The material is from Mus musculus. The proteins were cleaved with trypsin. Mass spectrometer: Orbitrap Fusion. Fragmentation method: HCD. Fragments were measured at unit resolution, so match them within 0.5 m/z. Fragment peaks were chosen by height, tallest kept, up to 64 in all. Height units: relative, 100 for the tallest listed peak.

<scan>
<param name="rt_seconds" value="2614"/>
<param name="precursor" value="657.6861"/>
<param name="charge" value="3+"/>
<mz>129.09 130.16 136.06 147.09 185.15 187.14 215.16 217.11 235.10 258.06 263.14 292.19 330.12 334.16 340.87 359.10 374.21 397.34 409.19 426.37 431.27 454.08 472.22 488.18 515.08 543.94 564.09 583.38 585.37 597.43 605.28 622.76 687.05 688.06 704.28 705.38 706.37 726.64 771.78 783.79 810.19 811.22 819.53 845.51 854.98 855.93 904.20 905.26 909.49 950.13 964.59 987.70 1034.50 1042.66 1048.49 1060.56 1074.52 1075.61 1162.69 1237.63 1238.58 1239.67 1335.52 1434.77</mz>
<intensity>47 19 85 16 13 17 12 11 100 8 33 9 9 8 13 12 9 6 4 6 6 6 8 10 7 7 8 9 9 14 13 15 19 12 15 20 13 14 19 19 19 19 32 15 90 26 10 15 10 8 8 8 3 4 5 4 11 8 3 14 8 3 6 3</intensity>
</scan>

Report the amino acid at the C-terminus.
Residue: lysine (K).

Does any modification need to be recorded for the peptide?
No reportable modification.

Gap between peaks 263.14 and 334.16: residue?
Difference 71.02, in line with alanine (A) (residue mass 71.04).

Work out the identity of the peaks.
147.09 [y1 +K], 374.21 [y3 +VK], 987.70 [y8], 330.12 [y8+++], 1074.52 [y9 +S], 359.10 [y9+++], 1237.63 [y10 +Y], 726.64 [y12++ +TL], 783.79 [y13++ +D], 819.53 [y14++ +A], 854.98 [y15++ +A], 263.14 [b2 +YV], 334.16 [b3 +A], 129.09 [y1-H2O], 472.22 [y4-NH3], 1434.77 [y12-NH3], 235.10 [a2], 904.20 [b16-H2O++ or y16++], 136.06 [immonium Y], 1075.61 [y9 isotope], 1238.58 [y10 isotope]

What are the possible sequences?
YVAADTLYSQIKEDVKK
Reliability: 99%

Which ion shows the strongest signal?
The peak at m/z 235.10 comes from a2, that is, the first 2 residues (YV), charge 1+, minus CO.

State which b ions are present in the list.
b2 and b3.

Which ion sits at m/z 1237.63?
At m/z 1237.63: y10, corresponding to the last 10 residues (YSQIKEDVKK), charge 1+.

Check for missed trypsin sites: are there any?
2 altogether: after K12 and K16.